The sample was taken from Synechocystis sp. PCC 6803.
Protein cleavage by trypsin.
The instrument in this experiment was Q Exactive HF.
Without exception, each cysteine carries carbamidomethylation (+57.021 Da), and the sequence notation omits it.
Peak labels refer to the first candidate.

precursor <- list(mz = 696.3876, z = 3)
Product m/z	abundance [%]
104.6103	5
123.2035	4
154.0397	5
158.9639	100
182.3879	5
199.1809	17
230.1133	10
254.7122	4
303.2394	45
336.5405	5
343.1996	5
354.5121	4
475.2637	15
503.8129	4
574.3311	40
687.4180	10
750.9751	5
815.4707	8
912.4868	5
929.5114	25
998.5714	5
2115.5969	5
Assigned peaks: 199.18 = a2+, 343.20 = int ITQ, 475.26 = y4+, 574.33 = y5+, 687.42 = y6+, 815.47 = y7+, 912.49 = y8-NH3+, 929.51 = y8+
Assignment: LITQIYDPTINQLVQTAR - strong
Modified residues: none; Bond coverage: 5 of 17; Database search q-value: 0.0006; Source protein: NAD(P)H-quinone oxidoreductase chain 4-1 (ndhD1, P32421); Location: 481-498; Order taken from the database: L1-I10, Q15-R18